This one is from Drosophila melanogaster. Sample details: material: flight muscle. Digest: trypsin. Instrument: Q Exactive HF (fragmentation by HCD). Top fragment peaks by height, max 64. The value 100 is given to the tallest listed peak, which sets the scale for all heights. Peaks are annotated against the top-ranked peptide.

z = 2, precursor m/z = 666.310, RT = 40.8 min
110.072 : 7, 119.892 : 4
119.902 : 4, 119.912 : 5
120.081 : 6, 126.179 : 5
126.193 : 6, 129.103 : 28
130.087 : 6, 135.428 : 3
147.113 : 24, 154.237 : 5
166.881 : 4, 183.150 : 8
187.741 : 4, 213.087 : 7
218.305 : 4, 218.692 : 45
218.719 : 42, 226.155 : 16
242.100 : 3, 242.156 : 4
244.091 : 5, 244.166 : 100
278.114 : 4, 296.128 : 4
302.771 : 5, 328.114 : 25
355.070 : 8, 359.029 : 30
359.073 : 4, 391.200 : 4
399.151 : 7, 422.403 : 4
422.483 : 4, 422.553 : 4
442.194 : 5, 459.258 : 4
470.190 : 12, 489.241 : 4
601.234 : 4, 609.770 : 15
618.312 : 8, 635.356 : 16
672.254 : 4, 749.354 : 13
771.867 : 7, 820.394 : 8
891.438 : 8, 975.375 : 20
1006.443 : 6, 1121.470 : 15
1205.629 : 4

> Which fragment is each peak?
244.166 y2 | 129.103 y1-H2O | 328.114 int(PDD) | 147.113 y1 | 226.155 y2-H2O | 609.770 y12(2+) | 1121.470 y11 | 749.354 y7 | 470.190 int(PDDAA) | 891.438 y9 | 183.150 a2 | 618.312 y6 | 820.394 y8 | 399.151 int(PDDA) | 130.087 y1-NH3 | 1006.443 y10 | 601.234 int(PDDAAM)

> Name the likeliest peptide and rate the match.
IPDDAAMATSDPK
Confidence in the match: near certain, 99%

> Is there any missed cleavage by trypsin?
None present.

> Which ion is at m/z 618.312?
The m/z 618.312 peak is y6, meaning the last 6 residues (ATSDPK), charge 1+.

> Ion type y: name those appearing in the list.
y1, y2, y6, y7, y8, y9, y10, y11 and y12.